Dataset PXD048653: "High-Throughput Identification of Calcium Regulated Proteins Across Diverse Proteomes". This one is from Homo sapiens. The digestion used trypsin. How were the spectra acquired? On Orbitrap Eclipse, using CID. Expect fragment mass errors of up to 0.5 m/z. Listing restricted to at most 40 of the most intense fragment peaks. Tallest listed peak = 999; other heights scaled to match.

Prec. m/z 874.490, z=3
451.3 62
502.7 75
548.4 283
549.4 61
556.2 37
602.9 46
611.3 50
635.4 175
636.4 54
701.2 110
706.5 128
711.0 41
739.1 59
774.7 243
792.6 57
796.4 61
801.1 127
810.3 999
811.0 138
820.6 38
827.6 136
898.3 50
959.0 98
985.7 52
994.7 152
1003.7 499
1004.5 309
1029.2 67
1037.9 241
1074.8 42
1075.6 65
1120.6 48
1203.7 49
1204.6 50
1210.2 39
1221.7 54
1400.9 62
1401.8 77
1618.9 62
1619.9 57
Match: (+304.21)-NHSPSPPVTPTGAAPSLASPK(+304.21)
Estimated probability: 0.99
Formula: C104[13C]14H191N27[15N]4O35; Calculated mass: 2620.4470 Da; Bonds covered: 11 of 20; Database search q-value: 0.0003
Annotated peaks: y1 = 451.3; y2 = 548.4; y2 iso1 = 549.4; b2 = 556.2; b9++ = 611.3; y3 = 635.4; y3 iso1 = 636.4; y12++ = 701.2; y4 = 706.5; b12++ = 739.1; b13++ = 774.7; y14++ or b14-H2O++ = 801.1; b14++ = 810.3; b5 = 827.6; y16++ = 898.3; b17++ = 959.0; y7 = 1003.7; y7 iso1 = 1004.5; b19++ = 1037.9; y8 = 1074.8; b8 = 1120.6; b9-H2O = 1203.7; b9-NH3 = 1204.6; b9 = 1221.7; y12 = 1400.9; b11-H2O = 1401.8; b14 = 1618.9; b14 iso1 = 1619.9